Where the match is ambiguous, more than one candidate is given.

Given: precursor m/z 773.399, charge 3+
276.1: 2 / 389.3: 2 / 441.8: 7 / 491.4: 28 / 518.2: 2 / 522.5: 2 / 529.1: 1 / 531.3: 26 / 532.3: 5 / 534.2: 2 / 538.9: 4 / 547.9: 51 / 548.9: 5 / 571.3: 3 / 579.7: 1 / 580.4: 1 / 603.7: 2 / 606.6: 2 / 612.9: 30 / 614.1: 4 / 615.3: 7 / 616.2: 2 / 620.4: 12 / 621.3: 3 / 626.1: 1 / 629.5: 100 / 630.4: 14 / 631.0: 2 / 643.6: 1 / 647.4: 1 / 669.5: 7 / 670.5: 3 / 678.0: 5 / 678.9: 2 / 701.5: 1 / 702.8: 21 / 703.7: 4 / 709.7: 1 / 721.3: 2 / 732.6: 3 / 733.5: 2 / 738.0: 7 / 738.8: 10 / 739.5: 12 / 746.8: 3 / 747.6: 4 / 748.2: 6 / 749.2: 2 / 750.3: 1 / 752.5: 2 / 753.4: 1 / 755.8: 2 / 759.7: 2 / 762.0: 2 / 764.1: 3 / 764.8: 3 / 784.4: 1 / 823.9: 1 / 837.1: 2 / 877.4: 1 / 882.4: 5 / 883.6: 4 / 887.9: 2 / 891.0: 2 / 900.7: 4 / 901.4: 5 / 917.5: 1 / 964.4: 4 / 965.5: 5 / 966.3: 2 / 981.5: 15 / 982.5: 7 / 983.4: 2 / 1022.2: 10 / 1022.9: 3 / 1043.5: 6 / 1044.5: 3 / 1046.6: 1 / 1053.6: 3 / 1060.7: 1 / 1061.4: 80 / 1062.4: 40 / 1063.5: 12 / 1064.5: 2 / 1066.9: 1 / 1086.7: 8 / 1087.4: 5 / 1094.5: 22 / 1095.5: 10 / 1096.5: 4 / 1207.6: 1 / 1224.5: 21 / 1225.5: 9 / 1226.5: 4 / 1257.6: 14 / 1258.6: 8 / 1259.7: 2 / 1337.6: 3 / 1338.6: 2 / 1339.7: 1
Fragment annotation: y3 +IEK (389.3); y4 +E (518.2); y6 +TE (748.2); y9 +PSE (1061.4); y9²⁺ (531.3); y10 +Y (1224.5); y10²⁺ (612.9); y11 +L (1337.6); b5 (571.3); b8 +PDV (882.4); b8²⁺ (441.8); b9 +V (981.5); b9²⁺ (491.4); b10 +L (1094.5); b10²⁺ (547.9); b11 +Y (1257.6); b11²⁺ (629.5); b12²⁺ +P (678.0); b18²⁺ (1022.2); b19²⁺ +E (1086.7); b11-H2O²⁺ (620.4); y6 13C (749.2); b9 13C (982.5); y9 13C (1062.4); b10 13C (1095.5); y10 13C (1225.5); b11 13C (1258.6); y11 13C (1338.6)
Rank 1: RVDSLPDVVLYPSETEEIEK (high, 99%)
Mods: none
Calculated mass: 2317.1689 Da
Intensity explained: 68%
Bonds covered: 11 of 19
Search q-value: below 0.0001
Observed mass: 2317.175 Da

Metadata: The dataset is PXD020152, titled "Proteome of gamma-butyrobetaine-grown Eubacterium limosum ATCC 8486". This sample is of Eubacterium limosum origin. Experimental condition: strain: ATCC 8486; genome: CP019962.1; material: cells; treatment: gamma-butyrobetaine as growth substrate; dose: 50 mM; medium: defined anaerobic low salt medium. The proteins underwent trypsin digestion. Recorded on Orbitrap Fusion. The fragment scans are low resolution (about ±0.5 m/z).